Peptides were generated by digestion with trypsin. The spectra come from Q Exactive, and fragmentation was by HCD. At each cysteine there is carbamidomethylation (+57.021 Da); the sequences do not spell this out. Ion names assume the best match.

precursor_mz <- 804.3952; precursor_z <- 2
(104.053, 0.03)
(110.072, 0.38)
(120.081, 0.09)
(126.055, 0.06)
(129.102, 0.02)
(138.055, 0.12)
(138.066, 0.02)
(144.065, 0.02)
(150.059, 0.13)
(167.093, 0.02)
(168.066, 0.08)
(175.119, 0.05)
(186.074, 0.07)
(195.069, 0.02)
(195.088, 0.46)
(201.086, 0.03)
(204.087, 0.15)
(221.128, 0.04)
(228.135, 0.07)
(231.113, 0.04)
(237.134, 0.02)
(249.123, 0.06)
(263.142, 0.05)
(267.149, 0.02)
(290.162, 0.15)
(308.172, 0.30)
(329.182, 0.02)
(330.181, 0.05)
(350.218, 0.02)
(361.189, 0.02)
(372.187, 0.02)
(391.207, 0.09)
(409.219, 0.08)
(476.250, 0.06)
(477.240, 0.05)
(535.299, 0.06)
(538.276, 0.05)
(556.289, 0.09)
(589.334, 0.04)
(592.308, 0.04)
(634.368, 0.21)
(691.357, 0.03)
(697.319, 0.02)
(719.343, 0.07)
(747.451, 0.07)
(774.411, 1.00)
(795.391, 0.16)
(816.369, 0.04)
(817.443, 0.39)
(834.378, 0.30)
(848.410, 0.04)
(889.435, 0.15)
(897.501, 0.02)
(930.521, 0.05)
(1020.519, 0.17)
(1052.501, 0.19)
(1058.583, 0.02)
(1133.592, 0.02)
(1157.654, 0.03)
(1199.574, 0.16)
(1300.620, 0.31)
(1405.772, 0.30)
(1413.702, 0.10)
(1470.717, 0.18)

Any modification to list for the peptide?
No, none.

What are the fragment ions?
* 175.119 = y(1) +R
* 477.240 = y(5)
* 774.411 = y(8) +PSL
* 889.435 = y(9) +D
* 1052.501 = y(10) +Y
* 1199.574 = y(11) +F
* 1300.620 = y(12) +T
* 1413.702 = y(13) +I
* 1470.717 = y(14) +G
* 195.088 = b(2) +HG
* 308.172 = b(3) +I
* 409.219 = b(4) +T
* 556.289 = b(5) +F
* 719.343 = b(6) +Y
* 834.378 = b(7) +D
* 330.181 = y(7)-H2O++
* 290.162 = b(3)-H2O
* 391.207 = b(4)-H2O
* 538.276 = b(5)-H2O
* 816.369 = b(7)-H2O
* 167.093 = a(2)
* 691.357 = a(6)
* 795.391 = precursor-H2O++
* 221.128 = internal-TF-CO
* 231.113 = internal-TF-H2O
* 249.123 = internal-TF
* 110.072 = imm. H
* 120.081 = imm. F

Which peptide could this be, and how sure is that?
HGITFYDPSLGTSGR
Match probability: 99%

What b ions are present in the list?
b2, b3, b4, b5, b6 and b7.

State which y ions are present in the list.
y1, y5, y8, y9, y10, y11, y12, y13 and y14.

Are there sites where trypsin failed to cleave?
Count: 0.

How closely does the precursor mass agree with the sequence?
Referenced to the computed m/z of 804.3943, the error is +1.2 ppm.